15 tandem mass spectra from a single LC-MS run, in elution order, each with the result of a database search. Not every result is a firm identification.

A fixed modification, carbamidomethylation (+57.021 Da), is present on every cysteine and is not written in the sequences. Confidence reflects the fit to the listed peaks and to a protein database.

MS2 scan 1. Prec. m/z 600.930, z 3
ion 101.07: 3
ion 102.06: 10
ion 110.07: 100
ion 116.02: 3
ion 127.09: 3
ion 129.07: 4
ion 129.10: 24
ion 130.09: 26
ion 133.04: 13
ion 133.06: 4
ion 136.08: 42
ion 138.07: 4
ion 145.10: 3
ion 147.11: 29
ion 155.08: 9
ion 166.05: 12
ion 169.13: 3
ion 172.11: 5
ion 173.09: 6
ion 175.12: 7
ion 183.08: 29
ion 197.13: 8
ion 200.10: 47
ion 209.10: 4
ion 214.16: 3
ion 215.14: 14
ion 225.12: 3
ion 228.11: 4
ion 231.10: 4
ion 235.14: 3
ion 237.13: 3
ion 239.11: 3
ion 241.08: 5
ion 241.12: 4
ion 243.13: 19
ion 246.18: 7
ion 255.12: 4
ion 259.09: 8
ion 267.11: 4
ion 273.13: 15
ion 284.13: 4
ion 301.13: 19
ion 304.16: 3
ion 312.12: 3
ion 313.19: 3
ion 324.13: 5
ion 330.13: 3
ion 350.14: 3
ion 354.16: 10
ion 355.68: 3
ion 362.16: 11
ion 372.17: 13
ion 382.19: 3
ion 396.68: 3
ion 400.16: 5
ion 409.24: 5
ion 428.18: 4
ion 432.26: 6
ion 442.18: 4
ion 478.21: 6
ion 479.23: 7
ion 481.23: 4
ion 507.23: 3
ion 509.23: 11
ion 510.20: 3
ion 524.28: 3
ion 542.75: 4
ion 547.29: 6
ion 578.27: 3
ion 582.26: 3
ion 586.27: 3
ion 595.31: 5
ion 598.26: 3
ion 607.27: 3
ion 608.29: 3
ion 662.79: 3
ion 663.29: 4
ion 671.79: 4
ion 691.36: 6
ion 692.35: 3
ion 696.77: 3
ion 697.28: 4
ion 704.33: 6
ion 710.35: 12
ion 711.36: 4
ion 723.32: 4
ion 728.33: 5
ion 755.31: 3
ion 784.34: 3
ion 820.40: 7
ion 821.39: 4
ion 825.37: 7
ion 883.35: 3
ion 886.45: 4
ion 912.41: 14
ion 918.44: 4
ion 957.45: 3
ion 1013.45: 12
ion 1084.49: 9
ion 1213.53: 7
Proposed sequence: unidentified

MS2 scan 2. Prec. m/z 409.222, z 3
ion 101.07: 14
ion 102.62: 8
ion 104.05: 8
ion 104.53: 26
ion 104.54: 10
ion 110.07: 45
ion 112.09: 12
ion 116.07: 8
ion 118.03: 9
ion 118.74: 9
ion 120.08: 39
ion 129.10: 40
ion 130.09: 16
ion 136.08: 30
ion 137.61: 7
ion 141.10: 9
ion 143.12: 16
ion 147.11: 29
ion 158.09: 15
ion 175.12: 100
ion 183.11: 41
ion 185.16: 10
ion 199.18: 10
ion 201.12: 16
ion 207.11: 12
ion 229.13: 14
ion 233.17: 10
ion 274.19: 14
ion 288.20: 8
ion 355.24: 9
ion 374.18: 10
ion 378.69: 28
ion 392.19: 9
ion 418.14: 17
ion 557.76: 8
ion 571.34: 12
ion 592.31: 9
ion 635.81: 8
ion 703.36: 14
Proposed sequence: no confident match

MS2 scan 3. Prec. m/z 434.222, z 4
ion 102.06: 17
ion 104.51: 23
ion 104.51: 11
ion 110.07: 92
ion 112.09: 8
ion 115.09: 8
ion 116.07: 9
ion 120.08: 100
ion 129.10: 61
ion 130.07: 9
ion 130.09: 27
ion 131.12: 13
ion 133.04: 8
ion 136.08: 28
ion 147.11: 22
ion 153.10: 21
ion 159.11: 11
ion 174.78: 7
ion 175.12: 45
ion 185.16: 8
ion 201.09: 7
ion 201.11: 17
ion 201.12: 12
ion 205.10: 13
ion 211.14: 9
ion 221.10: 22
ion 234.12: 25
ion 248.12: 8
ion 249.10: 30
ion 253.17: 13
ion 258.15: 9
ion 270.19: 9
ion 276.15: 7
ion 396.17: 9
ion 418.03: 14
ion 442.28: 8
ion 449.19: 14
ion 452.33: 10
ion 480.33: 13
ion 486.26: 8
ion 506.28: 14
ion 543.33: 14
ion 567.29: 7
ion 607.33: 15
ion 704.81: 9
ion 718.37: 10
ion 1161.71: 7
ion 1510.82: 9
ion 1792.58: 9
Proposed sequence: none found

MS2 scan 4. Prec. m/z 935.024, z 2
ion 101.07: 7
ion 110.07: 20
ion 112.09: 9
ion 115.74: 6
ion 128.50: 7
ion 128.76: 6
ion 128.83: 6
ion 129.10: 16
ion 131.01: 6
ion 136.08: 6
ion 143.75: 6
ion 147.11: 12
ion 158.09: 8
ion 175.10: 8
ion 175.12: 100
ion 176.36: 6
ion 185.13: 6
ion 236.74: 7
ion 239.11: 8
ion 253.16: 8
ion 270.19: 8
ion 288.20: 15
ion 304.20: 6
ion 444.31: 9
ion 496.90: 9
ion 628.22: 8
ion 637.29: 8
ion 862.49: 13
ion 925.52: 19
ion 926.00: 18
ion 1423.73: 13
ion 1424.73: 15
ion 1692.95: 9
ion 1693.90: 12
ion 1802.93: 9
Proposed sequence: unknown

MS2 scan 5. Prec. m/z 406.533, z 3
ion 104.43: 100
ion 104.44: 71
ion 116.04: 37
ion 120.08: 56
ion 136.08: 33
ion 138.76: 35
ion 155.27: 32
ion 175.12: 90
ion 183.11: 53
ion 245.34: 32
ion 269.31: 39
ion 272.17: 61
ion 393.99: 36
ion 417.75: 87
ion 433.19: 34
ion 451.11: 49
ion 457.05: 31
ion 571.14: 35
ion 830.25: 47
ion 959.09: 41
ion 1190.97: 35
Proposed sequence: none found

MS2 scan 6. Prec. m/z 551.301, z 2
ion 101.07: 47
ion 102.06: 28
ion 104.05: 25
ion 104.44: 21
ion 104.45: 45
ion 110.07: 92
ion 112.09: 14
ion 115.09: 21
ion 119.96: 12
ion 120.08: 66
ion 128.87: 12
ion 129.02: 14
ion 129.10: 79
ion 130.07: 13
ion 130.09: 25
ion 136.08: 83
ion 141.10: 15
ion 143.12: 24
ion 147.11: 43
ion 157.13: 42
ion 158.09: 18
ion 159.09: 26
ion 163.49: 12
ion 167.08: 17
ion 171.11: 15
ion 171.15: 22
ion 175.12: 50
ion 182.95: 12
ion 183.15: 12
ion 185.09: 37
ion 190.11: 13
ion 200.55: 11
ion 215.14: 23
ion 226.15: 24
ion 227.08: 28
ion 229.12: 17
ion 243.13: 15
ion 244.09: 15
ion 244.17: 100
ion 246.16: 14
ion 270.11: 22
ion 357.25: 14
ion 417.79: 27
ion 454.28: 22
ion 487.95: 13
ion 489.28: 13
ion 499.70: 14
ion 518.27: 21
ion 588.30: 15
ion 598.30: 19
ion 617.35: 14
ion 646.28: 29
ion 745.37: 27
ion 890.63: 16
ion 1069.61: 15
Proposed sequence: not identified

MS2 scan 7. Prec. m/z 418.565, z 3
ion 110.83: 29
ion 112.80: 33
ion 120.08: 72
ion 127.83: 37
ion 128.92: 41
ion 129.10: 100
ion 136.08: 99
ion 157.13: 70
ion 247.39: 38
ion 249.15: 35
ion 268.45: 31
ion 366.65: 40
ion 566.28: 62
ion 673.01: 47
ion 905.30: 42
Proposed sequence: no confident match

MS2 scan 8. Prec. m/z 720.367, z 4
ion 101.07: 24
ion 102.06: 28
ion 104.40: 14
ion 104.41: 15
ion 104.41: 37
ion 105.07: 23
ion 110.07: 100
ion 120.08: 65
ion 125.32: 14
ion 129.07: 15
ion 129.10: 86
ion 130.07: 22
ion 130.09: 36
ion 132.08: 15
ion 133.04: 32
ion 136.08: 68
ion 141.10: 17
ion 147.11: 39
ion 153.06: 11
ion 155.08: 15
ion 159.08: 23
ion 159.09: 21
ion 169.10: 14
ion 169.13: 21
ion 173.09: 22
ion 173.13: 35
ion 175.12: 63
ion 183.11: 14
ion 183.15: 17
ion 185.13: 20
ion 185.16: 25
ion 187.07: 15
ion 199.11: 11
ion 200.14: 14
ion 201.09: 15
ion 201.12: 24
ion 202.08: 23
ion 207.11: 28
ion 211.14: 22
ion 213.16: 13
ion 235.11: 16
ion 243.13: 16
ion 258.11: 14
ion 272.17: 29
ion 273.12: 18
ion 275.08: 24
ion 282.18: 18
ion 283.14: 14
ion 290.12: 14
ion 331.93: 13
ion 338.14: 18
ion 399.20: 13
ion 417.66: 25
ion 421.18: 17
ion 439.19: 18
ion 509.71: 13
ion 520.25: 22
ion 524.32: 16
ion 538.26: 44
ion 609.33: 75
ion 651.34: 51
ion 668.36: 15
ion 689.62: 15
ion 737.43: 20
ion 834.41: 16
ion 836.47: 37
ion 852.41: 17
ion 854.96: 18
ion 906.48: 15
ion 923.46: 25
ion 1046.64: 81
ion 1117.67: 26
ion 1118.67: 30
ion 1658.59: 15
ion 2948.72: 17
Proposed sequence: no reliable match
A peptide near this m/z would explain some peaks: AEHTVISNASCTTNCLAPLVKPLHDK (4+), giving y1+ (147.11), b2+ (201.09), b3+ (338.14), y3+ (399.20), b4+ (439.19), b5+ (538.26), y5+ (609.33), b6+ (651.34), y6+ (737.43), b9+ (923.46), y10+ (1117.67)

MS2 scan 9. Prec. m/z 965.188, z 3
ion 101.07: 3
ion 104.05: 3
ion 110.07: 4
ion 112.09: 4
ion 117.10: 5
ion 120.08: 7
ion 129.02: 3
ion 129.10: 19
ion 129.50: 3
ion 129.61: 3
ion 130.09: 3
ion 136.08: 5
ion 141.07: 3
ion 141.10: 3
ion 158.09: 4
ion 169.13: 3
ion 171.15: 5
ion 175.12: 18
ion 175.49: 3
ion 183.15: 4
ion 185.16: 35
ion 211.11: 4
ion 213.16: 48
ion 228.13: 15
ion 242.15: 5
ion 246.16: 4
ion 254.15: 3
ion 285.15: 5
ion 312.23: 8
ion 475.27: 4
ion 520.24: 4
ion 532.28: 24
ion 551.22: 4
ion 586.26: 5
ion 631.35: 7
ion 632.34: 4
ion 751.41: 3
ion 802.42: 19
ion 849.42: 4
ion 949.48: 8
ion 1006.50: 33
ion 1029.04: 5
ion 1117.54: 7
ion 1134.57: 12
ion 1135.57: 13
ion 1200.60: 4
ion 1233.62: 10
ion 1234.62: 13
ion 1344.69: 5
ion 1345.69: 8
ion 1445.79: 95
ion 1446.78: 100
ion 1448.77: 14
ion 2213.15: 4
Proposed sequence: not identified

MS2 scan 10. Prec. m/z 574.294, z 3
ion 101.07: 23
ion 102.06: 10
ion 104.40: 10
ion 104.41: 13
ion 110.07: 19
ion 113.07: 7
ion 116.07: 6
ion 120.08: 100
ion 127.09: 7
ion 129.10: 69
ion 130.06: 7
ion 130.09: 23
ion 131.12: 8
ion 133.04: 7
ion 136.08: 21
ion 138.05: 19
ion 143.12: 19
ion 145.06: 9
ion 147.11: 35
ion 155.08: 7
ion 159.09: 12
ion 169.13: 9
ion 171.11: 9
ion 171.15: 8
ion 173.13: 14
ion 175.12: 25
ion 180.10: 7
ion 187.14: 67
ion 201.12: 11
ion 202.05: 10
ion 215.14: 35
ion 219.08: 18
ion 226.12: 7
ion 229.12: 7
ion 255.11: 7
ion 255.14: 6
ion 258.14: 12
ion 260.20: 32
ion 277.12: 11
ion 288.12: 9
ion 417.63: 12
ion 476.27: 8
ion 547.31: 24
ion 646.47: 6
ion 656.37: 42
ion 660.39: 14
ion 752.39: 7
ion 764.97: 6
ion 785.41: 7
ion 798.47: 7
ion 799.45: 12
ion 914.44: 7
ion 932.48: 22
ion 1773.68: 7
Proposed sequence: no reliable match

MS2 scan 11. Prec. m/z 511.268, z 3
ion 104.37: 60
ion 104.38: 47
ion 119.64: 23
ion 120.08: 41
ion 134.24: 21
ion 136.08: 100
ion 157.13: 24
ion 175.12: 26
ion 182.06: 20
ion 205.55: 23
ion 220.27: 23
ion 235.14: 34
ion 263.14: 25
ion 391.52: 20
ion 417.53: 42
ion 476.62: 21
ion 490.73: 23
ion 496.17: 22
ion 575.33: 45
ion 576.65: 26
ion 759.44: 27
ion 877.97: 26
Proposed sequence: APAERM(+15.99)TVEAALTR
Estimated confidence: 0.35
Assigned peaks: y1+ (175.12), b5++ (263.14), y7+ (759.44)

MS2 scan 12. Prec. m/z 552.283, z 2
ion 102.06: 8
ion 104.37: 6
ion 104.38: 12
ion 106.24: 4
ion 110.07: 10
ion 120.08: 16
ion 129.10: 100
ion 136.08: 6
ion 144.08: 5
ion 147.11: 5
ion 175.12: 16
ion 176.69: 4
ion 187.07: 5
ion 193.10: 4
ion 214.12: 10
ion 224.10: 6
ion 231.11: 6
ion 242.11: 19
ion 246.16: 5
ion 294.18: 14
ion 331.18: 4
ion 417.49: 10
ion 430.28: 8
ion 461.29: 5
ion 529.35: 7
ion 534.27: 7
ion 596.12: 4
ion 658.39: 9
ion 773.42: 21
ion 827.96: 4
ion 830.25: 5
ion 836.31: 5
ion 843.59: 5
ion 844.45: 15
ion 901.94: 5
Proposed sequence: unidentified

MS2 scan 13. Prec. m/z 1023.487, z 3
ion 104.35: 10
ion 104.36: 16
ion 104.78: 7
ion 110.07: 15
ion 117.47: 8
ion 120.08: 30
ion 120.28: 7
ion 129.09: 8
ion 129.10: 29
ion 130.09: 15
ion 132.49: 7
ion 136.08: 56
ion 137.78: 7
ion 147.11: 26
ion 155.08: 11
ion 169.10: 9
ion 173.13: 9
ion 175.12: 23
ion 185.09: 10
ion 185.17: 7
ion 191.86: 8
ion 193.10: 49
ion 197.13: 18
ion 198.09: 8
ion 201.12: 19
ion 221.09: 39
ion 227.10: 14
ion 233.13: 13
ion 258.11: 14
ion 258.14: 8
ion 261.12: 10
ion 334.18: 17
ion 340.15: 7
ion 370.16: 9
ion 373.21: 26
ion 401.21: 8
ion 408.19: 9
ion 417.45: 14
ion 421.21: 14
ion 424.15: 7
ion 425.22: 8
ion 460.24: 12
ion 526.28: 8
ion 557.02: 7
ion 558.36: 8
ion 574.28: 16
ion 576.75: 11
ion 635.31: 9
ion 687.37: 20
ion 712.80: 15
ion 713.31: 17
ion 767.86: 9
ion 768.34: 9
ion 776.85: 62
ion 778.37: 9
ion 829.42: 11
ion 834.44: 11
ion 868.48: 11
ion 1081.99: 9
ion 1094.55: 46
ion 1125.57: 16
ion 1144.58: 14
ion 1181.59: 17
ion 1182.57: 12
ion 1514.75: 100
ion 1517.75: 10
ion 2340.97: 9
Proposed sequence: no peptide assigned

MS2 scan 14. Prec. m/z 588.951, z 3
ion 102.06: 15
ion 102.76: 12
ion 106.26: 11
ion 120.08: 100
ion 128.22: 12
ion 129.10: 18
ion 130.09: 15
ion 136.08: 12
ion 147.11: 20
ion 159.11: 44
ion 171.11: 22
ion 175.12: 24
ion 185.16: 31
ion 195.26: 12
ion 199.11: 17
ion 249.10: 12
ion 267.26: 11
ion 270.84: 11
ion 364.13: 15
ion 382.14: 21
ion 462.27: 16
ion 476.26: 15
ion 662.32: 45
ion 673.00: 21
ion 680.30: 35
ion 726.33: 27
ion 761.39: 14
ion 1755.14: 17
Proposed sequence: EHDVQAFLVGEAFM(+15.99)R
Estimated confidence: 0.80
Assigned peaks: a1+ (102.06), imm. F (120.08), y1+ (175.12), b2-H2O+ (249.10), b3-H2O+ (364.13), b3+ (382.14), y4-CH4SO+ (476.26), b6+ (680.30), y6+ (726.33), y7-CH4SO+ (761.39)

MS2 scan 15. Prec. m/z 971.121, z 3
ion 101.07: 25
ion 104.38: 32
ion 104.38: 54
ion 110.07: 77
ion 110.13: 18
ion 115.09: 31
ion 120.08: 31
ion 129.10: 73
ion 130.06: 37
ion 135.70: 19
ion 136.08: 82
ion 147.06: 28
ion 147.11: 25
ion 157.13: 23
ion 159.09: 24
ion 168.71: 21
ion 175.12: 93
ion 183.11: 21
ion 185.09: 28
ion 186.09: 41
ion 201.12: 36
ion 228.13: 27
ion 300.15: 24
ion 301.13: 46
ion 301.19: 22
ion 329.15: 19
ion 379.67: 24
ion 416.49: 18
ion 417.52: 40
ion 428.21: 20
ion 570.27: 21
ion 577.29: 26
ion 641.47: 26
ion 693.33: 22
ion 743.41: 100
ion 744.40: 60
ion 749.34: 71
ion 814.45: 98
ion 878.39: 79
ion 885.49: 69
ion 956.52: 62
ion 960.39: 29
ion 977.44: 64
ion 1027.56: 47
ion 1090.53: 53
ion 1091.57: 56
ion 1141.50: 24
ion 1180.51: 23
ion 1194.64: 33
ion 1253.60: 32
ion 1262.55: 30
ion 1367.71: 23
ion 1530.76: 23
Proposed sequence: unassigned

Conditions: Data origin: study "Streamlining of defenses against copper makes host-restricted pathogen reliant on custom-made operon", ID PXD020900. This sample is of Bordetella bronchiseptica origin. Conditions of this sample: material: cells; medium: Stainer-Scholte medium. Protease for the digest: trypsin. Measurements were performed with Q Exactive as the instrument.